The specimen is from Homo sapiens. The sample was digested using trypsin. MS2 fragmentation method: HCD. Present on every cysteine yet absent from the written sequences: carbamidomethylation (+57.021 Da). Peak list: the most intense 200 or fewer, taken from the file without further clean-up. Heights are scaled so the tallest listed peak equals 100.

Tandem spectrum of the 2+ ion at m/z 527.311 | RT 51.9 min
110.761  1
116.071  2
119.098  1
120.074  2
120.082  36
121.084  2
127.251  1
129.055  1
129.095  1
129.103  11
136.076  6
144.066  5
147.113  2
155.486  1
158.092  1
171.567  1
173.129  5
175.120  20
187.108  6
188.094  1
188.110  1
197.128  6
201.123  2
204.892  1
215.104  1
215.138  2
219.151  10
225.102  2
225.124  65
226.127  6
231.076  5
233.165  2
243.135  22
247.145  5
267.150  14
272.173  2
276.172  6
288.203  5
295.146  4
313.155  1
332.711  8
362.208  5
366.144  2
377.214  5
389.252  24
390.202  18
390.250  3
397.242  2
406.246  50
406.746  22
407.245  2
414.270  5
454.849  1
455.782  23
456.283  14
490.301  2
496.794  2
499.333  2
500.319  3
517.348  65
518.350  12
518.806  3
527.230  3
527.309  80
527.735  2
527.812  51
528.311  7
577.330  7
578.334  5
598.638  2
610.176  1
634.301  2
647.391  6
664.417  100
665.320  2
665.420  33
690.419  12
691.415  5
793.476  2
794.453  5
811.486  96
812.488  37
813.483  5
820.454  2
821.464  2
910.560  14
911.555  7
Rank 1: [Acetyl]-TVFFKTLR
ID confidence: 0.99
Next best: -
Formula: C51H80N12O12
Calculated mass: 1052.6019 Da
From protein: Acylglycerol kinase, mitochondrial (AGK, Q53H12)
Measured neutral mass: 1052.607 Da
Residues whose order the peaks leave open: none
Fragment ions:
a1 116.071
imm F 120.082
imm F isotope 121.084
b1 144.066
y1-NH3 158.092
y1 175.120
a2 215.138
internal-VF-CO 219.151
b2-H2O 225.124
b2-H2O isotope 226.127
b2 243.135
internal-VF 247.145
internal-FF-CO 267.150
internal-FK 276.172
y2 288.203
internal-FF 295.146
y5^2+ 332.711
a3 362.208
y3 389.252
b3 390.202
y6-H2O^2+ 397.242
y6^2+ 406.246
y6^2+ isotope 406.746
y6^2+ 2nd isotope 407.245
y7^2+ 455.782
y7^2+ isotope 456.283
y4-H2O 499.333
y4-NH3 500.319
y4 517.348
y4 isotope 518.350
precursor^2+ 527.309
precursor^2+ isotope 527.812
precursor^2+ 2nd isotope 528.311
y5-NH3 647.391
y5 664.417
y5 isotope 665.420
y6-H2O 793.476
y6-NH3 794.453
y6 811.486
y6 isotope 812.488
y7 910.560
y7 isotope 911.555
Likely interfering peptide: DVQLSTIELSITTR, charge 3, m/z 525.96; its peaks: b2 215.104, y3 377.214, y4 490.301, y5 577.330, y6 690.419